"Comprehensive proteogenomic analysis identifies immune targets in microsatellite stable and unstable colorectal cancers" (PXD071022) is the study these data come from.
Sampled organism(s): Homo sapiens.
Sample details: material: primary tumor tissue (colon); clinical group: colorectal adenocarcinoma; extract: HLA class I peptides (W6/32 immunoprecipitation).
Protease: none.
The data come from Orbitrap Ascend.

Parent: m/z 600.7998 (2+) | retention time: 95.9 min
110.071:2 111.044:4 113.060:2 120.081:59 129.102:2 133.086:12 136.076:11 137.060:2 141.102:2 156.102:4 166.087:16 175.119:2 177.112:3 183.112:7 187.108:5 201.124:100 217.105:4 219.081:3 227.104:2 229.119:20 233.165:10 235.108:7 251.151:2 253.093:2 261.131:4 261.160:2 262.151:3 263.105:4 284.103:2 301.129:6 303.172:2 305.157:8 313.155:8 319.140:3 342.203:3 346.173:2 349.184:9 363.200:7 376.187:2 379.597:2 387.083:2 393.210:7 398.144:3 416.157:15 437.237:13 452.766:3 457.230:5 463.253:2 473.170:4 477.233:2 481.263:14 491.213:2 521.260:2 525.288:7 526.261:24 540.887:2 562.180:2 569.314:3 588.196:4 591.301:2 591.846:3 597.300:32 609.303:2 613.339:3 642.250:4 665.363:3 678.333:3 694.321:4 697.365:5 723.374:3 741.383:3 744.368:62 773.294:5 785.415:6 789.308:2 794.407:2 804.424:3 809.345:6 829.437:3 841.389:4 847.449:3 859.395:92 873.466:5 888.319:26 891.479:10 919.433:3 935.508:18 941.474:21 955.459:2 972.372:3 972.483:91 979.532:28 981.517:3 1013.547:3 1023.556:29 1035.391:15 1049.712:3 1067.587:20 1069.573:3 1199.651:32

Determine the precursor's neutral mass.
The neutral mass is 1199.585 Da, from (m/z − 1.00728) × 2.

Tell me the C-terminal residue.
It is arginine (R).

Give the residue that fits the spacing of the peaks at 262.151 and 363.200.
The difference is 101.049, which corresponds to threonine (T), residue mass 101.048.

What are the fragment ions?
175.119 is y1 +R; 262.151 is y2 +S; 363.200 is y3 +T; 526.261 is y4 +Y; 597.300 is y5 +A; 744.368 is y6 +F; 859.395 is y7 +D; 972.483 is y8 +L; 229.119 is b2 +DI; 342.203 is b3 +L; 457.230 is b4 +D; 346.173 is y3-NH3; 841.389 is y7-H2O; 955.459 is y8-NH3; 201.124 is a2; 235.108 is internal-AY; 263.105 is internal-DF; 376.187 is internal-LDF; 120.081 is imm. F; 136.076 is imm. Y

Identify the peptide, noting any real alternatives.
{"DILDFAYTSR": "99%"}
Probable co-eluting peptide: YHDPEMDFF (2+), giving 166.087 is y1; 301.129 is b2; 313.155 is y2; 416.157 is b3; 642.250 is b5; 773.294 is b6; 888.319 is b7; 1035.391 is b8